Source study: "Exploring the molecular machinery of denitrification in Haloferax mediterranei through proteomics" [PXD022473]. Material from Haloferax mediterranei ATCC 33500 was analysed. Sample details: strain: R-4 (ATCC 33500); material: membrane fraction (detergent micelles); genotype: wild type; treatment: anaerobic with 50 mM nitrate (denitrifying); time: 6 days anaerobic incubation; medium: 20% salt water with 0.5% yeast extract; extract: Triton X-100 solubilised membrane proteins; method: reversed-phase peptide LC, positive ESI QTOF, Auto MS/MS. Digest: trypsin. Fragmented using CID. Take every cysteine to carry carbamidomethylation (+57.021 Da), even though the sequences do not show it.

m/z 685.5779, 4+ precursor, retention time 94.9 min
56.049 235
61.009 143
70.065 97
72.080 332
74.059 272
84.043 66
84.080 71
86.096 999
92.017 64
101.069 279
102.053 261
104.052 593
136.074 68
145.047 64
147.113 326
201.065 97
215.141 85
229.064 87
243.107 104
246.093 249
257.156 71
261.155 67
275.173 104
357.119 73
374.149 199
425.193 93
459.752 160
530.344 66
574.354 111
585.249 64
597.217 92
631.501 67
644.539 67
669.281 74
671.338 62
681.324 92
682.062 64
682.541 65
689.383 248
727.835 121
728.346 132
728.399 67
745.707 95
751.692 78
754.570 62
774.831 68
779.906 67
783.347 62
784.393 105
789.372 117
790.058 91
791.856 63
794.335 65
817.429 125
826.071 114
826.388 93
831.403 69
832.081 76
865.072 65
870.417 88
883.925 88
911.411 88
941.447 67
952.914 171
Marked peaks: 147.11 y1, 74.06 y1^2, 275.17 y2, 574.35 y5, 689.38 y6, 817.43 y7, 459.75 y8^2, 727.84 y13^2, 784.39 y14^2, 883.93 y16^2, 941.45 y17^2, 246.09 b2, 374.15 b3, 229.06 b2-NH3, 357.12 b3-NH3, 681.32 p-NH3^4, 243.11 NQ internal, 72.08 immonium V, 84.08 immonium K-NH3, 86.10 immonium L/I, 104.05 immonium M
Matches:
  MNQIEELDAQIAGLQETQDSLVQK, carrying a calcium ion in place of two protons (+37.947 Da) at an undetermined site (0.90)
From protein: Phage-shock protein (pspA, I3R7X6); Location: 98-121; Protein's organism: Haloferax mediterranei; Observed mass: 2738.282 Da